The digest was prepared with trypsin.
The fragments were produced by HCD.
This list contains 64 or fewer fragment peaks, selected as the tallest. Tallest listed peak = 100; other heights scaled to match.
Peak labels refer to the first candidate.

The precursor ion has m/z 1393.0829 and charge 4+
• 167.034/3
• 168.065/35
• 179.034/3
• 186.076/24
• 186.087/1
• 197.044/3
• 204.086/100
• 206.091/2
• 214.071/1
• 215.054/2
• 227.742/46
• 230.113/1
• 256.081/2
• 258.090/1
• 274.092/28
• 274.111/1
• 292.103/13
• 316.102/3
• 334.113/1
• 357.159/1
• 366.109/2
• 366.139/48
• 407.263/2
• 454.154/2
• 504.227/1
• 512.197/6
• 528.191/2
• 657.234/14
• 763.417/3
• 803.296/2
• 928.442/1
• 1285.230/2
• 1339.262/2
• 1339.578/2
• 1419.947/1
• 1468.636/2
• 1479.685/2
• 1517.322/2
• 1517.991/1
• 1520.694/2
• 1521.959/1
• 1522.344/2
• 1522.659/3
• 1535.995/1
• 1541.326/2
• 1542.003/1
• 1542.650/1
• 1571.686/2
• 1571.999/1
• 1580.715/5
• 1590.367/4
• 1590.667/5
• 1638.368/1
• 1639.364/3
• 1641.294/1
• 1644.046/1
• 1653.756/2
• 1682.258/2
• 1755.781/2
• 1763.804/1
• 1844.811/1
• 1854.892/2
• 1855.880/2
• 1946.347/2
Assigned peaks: -
Potential peptides: no confident match
Precursor neutral mass: 5568.302 Da